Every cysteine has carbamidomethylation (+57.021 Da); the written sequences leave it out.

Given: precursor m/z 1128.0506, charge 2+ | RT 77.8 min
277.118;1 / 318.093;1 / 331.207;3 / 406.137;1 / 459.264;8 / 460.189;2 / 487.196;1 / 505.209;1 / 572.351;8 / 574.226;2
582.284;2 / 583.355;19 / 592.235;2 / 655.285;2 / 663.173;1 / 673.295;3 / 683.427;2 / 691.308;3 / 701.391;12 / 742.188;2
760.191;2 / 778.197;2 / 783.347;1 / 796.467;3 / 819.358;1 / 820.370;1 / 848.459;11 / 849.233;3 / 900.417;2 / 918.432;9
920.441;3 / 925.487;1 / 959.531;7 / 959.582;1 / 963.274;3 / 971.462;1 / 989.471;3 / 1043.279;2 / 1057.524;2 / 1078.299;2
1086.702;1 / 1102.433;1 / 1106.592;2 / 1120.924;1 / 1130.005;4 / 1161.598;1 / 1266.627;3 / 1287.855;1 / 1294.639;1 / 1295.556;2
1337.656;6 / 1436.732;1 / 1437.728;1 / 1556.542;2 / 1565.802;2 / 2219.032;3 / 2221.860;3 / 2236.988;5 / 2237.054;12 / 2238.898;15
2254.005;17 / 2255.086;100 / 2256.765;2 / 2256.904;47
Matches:
1) GSTCVSVQVACFYNVPTPIR (0.99)
Mods: only the fixed ones | Monoisotopic mass: 2254.0875 Da | Matched intensity: 47% | Precursor neutral mass: 2254.087 Da
Matched peaks: {"b4+": 406.137, "b5-H2O+": 487.196, "b5+": 505.209, "b6-H2O+": 574.226, "y5+": 583.355, "b6+": 592.235, "b7-H2O+": 673.295, "b7+": 691.308, "y7+": 796.467, "b8+": 819.358, "b9-H2O+": 900.417, "b9+": 918.432, "y16++": 925.487, "y8+": 959.531, "b10-H2O+": 971.462, "b10+": 989.471, "y9+": 1106.592, "y10+": 1266.627, "y11+": 1337.656, "y12+": 1436.732, "y12+ isotope": 1437.728, "precursor+": 2255.086}

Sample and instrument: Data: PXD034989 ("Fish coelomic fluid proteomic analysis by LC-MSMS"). Enzyme: trypsin. Spectra were acquired on timsTOF Pro.